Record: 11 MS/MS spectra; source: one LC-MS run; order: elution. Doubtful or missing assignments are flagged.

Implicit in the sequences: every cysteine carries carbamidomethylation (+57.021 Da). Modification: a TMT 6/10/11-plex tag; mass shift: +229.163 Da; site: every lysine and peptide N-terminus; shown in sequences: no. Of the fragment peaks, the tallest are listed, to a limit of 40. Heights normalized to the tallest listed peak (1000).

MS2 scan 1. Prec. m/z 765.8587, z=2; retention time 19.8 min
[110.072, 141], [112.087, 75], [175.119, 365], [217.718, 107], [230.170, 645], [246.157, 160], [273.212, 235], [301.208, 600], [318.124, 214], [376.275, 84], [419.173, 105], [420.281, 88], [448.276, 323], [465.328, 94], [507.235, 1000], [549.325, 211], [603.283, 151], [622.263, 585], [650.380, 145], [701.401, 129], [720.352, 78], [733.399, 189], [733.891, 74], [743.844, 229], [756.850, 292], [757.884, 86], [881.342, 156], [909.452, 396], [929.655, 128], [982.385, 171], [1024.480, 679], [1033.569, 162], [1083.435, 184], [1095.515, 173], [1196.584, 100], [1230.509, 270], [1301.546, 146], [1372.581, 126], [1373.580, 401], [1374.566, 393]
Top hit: AFTTGSDDATCR (confident, 99%)
Modifications: only the fixed ones
Explained intensity: 68%
Precursor neutral mass: 1529.703 Da
Cleavage: one end was not made by the enzyme
Identified fragments: 112.087: imm(R-NH3), 175.119: y1, 230.170: tag ion, 273.212: a1, 301.208: b1, 318.124: y2-NH3, 419.173: y3-NH3, 420.281: a2, 448.276: b2, 507.235: y4, 549.325: b3, 622.263: y5, 756.850: precursor-H2O²⁺, 881.342: y8, 909.452: b7, 982.385: y9, 1024.480: b8, 1083.435: y10, 1095.515: b9, 1230.509: y11

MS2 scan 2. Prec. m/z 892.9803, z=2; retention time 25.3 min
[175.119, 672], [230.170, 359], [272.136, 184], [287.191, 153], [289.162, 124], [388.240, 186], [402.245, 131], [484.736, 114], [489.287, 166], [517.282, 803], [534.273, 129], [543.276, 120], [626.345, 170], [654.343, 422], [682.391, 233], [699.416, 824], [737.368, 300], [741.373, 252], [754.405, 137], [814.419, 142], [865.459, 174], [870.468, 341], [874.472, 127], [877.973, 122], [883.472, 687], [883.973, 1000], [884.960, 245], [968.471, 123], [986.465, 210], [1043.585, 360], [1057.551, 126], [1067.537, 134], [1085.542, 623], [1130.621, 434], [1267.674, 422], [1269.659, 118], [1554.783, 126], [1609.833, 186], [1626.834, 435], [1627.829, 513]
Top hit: GTEHSGSTVPSILNR picked at isotope +1 (confident, 99%)
Modifications: only the fixed ones
Explained intensity: 77%
Protein match: V-type proton ATPase 116 kDa subunit a 1 (Atp6v0a1, P25286)
Precursor neutral mass: 1783.946 Da (M+1 peak)
Identified fragments: 175.119: y1, 230.170: tag ion, 272.136: y2-NH3, 287.191: b1, 289.162: y2, 388.240: b2, 402.245: y3, 484.736: b8-H2O²⁺, 489.287: a3, 517.282: b3, 534.273: b9-H2O²⁺, 543.276: b9²⁺, 626.345: a4, 654.343: b4, 682.391: y6-NH3, 699.416: y6, 741.373: b5, 883.472: precursor-H2O²⁺, 883.973: precursor-NH3²⁺, 968.471: b8-H2O, 986.465: b8, 1043.585: y10, 1057.551: a9, 1067.537: b9-H2O, 1085.542: b9, 1130.621: y11, 1267.674: y12, 1609.833: b14

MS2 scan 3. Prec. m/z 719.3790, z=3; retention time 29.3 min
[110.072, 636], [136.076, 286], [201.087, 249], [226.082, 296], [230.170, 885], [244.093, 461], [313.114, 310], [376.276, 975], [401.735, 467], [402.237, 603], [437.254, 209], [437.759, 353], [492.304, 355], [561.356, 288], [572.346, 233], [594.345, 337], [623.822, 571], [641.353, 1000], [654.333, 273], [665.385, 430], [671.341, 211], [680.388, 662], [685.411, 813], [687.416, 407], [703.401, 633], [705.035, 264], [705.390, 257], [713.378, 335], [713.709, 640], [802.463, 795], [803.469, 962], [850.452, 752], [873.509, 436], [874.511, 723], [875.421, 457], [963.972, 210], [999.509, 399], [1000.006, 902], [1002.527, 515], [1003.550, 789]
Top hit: none found
Precursor neutral mass: 2155.115 Da

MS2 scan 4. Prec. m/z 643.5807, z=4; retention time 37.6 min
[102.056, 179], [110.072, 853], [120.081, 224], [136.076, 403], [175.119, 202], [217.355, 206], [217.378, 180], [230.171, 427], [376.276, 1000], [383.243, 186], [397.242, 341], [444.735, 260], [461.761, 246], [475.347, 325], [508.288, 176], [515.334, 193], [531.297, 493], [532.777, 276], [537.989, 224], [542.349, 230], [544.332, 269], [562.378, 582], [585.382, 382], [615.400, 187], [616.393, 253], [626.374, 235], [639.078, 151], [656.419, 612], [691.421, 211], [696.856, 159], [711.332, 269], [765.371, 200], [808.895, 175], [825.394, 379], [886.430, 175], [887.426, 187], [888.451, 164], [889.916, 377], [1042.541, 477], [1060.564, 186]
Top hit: LLEAHEEQNVDSYTESVK with a sodium ion in place of a proton (+21.982 Da) (unlocalised) (fairly confident, 90%)
Protein match: Alpha-soluble NSF attachment protein (Napa, P54921)
Precursor neutral mass: 2570.294 Da
Identified fragments: 102.056: imm(E), 110.072: imm(H), 136.076: imm(Y), 230.171: tag ion, 376.276: y1, 397.242: b5²⁺, 461.761: b6²⁺, 475.347: y2, 562.378: y3, 585.382: b3, 639.078: precursor-H2O⁴⁺, 656.419: b4, 691.421: y4, 696.856: b10²⁺, 765.371: b11²⁺, 808.895: b12²⁺, 825.394: y12²⁺, 889.916: y13²⁺, 1042.541: y7

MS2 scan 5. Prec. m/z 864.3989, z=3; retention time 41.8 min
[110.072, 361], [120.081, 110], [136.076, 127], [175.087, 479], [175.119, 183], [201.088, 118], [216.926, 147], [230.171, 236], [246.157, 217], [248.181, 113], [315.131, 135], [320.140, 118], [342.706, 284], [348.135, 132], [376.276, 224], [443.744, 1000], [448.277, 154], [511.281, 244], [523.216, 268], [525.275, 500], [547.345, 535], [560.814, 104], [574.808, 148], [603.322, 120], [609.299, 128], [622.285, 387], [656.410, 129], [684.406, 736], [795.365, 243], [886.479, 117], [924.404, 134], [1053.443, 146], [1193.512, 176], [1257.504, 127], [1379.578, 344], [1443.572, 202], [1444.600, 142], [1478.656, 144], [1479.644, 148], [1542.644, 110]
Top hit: AFVHW[+15.9949]YVGEGM[+15.9949]EEGEFSEAR (fairly confident, 90%)
Modifications: oxidation on W5 and oxidation on M11
Explained intensity: 71%
Precursor neutral mass: 2590.175 Da
Identified fragments: 110.072: imm(H), 120.081: imm(F), 136.076: imm(Y), 175.119: y1, 201.088: internal EA, 230.171: tag ion, 246.157: y2, 342.706: b4²⁺, 443.744: b5²⁺, 448.277: b2, 525.275: b6²⁺, 547.345: b3, 574.808: b7²⁺, 603.322: b8²⁺, 609.299: y5, 656.410: a4, 684.406: b4, 795.365: y7, 886.479: b5, 924.404: y8, 1053.443: y9, 1193.512: y11-CH4SO, 1257.504: y11, 1379.578: y13-CH4SO, 1443.572: y13, 1542.644: y14

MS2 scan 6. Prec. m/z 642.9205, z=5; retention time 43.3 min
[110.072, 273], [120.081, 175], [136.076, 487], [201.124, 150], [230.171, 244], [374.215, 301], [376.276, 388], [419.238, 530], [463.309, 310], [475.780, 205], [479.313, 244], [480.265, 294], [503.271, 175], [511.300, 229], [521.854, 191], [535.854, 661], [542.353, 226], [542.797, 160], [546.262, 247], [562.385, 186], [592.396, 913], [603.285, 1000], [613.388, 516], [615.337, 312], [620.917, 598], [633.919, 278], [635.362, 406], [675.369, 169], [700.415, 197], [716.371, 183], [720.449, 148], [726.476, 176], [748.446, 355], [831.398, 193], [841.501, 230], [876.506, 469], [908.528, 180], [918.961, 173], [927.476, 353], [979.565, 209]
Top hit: LQAALDNEAGGRPAMEPGN[+0.9840]GSLDLGGDAAGR (fairly confident, 90%)
Modifications: deamidation on N19
Explained intensity: 30%
Protein match: Heterogeneous nuclear ribonucleoprotein U (Hnrnpu, Q6IMY8)
Precursor neutral mass: 3209.566 Da
Identified fragments: 230.171: tag ion, 374.215: y4, 542.353: b3, 546.262: y6, 603.285: y7, 613.388: b4, 716.371: y8, 726.476: b5, 831.398: y9, 841.501: b6, 918.961: b16-NH3²⁺, 927.476: b16²⁺

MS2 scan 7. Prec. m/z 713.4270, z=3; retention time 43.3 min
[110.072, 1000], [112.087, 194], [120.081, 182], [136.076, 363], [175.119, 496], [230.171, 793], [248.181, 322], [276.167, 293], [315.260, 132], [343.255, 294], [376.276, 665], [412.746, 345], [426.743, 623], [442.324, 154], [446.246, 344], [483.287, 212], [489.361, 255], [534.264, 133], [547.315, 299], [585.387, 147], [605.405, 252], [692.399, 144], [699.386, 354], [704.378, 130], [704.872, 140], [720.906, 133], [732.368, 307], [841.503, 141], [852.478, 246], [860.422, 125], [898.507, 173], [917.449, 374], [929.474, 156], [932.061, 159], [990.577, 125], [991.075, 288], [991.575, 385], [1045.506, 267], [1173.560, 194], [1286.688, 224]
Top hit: LLELGPKPEVAQQ[+0.9840]TR (tentative, 60%); or LLELGPKPEVAQ[+0.9840]QTR (doubtful, 35%)
Too few site-determining ions to place the modification firmly.
Protein match: Coatomer subunit alpha (Copa, G3V6T1)
Precursor neutral mass: 2137.259 Da
Identified fragments for the leading candidate: 112.087: imm(R-NH3), 175.119: y1, 230.171: tag ion, 276.167: y2, 315.260: a1, 343.255: b1, 585.387: b3, 605.405: b7²⁺, 692.399: y10²⁺, 720.906: y11²⁺, 898.507: y14²⁺, 929.474: y8, 932.061: b13²⁺

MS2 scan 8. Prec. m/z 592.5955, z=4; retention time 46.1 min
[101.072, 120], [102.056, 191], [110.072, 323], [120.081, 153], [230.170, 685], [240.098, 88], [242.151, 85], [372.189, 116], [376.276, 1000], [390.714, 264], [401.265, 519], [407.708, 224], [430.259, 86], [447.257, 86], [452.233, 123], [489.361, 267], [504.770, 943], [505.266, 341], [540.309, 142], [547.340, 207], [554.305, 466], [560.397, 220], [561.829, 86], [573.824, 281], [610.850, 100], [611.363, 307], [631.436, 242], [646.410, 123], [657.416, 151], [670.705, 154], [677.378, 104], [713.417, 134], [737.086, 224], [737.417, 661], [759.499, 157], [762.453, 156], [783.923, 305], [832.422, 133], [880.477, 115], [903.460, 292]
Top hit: no reliable match
Precursor neutral mass: 2366.353 Da

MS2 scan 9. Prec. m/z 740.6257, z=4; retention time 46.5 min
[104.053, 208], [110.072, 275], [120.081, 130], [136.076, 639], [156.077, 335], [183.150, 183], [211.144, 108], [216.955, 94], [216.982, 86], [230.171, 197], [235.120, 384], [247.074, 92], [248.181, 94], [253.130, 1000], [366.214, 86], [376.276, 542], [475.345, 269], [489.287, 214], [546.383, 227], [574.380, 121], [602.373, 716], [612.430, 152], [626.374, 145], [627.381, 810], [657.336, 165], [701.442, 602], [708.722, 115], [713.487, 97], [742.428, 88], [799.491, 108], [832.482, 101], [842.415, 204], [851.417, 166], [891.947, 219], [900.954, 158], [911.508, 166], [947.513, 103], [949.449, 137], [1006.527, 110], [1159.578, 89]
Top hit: TTGIVMDSGDGVTHTVPIYEGYALPH (fairly confident, 90%)
Modifications: only the fixed ones
Explained intensity: 67%
Precursor neutral mass: 2958.474 Da
Cleavage: one end was not made by the enzyme
Identified fragments: 104.053: imm(M), 110.072: imm(H), 136.076: imm(Y), 156.077: y1, 183.150: internal PI-CO, 211.144: internal PI, 230.171: tag ion, 235.120: y2-H2O, 247.074: internal MD, 253.130: y2, 366.214: y3, 489.287: b3, 574.380: a4, 602.373: b4, 657.336: y6, 701.442: b5, 832.482: b6, 842.415: b15-H2O²⁺, 851.417: b15²⁺, 891.947: b16-H2O²⁺, 900.954: b16²⁺, 947.513: b7, 949.449: y8, 1159.578: y10

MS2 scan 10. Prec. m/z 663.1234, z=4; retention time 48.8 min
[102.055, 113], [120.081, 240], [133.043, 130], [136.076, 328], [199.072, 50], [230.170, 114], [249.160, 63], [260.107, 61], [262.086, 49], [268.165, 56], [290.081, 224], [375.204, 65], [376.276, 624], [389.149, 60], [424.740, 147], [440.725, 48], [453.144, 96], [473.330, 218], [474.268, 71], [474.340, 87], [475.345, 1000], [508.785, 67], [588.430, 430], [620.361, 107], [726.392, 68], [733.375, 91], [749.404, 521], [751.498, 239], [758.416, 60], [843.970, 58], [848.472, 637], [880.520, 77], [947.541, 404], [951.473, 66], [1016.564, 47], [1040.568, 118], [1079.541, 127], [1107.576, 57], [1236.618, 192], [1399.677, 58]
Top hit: RPFTQNLGLEELGIELDPK with a sodium ion in place of a proton (+21.982 Da); the site is not settled (doubtful, 20%); or MEPPRGPPASGAEPSRAVGTVK (doubtful, 10%)
Different peptides fit this precursor.
Precursor neutral mass: 2648.464 Da
Identified fragments for the leading candidate: 102.055: imm(E), 120.081: imm(F), 230.170: tag ion, 376.276: y1, 473.330: y2, 474.268: y6-H2O²⁺, 620.361: b9-NH3²⁺, 749.404: b11-NH3²⁺, 947.541: y6-H2O

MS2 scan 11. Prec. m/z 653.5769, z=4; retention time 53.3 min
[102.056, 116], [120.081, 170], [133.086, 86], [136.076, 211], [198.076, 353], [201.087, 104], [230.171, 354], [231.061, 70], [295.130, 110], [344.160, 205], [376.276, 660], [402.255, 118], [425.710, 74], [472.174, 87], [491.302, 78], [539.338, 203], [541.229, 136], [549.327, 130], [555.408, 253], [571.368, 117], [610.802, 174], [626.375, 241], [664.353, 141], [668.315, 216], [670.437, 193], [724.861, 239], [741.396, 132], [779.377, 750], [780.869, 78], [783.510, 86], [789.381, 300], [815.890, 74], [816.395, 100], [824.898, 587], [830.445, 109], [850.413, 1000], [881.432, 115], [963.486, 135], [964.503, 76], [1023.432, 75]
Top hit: TAFDDAIAELDTLNEDSYK and a sodium ion in place of a proton (+21.982 Da), position not fixed by the fragments (fairly confident, 90%)
Protein match: 14-3-3 protein gamma (Ywhag, P61983)
Precursor neutral mass: 2610.278 Da
Identified fragments: 102.056: imm(E), 120.081: imm(F), 136.076: imm(Y), 201.087: internal AE, 230.171: tag ion, 231.061: internal DD, 376.276: y1, 402.255: b2, 539.338: y2, 549.327: b3, 626.375: y3, 664.353: b4, 668.315: y9²⁺, 724.861: y10²⁺, 741.396: y4, 779.377: b5, 780.869: y11-NH3²⁺, 789.381: y11²⁺, 815.890: y12-H2O²⁺, 816.395: y12-NH3²⁺, 824.898: y12²⁺, 850.413: b6, 881.432: y13²⁺, 963.486: b7

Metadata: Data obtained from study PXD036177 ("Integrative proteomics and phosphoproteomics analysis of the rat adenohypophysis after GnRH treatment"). The origin of the sample is Rattus norvegicus. Sample details: material: adenohypophysis; multiplexed conditions: negative control and GnRH (gonadorelin) treated. Digest: trypsin. Setup: Q Exactive HF, HCD.